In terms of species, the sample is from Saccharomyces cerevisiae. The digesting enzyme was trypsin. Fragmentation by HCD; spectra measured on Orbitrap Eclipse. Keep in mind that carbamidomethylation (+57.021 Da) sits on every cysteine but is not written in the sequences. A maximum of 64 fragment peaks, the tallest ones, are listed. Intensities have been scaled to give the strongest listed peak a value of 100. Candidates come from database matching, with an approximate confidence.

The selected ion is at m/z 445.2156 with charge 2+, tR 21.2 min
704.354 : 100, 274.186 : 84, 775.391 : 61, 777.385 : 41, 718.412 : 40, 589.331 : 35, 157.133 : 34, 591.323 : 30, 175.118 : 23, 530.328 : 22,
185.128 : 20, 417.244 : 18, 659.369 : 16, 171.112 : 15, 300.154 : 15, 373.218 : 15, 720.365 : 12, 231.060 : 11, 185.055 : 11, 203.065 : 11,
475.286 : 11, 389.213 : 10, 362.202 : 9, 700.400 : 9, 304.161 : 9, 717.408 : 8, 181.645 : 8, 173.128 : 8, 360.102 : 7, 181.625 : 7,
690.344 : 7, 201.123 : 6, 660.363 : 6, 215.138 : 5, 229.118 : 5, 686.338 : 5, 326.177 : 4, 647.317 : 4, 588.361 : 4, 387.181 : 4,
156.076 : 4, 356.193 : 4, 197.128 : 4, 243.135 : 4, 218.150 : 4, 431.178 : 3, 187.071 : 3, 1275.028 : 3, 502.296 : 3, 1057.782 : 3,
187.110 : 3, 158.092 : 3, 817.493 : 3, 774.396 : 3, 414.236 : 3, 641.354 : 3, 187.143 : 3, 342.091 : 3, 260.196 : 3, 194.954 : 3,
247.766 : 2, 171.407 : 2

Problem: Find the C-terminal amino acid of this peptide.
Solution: Residue: arginine (R).

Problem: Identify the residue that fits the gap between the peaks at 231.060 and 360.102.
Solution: The peaks are 129.042 apart, matching glutamate (E) with residue mass 129.043.

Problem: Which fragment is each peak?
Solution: [(175.118, "y1 +R"), (304.161, "y2 +E"), (417.244, "y3 +L"), (530.328, "y4 +L"), (659.369, "y5 +E"), (774.396, "y6 +D"), (231.060, "b2 +DD"), (360.102, "b3 +E"), (158.092, "y1-NH3"), (641.354, "y5-H2O"), (342.091, "b3-H2O"), (203.065, "a2")]

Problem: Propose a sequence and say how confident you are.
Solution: DDELLER
Confidence in the match: 0.99

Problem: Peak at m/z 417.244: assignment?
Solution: For m/z 417.244, the assignment is y3: the last 3 residues (LER), charge 1+.

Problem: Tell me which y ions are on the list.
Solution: y1, y2, y3, y4, y5 and y6.

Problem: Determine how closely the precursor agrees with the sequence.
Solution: Theoretical m/z 445.2167; mass error -2.5 ppm.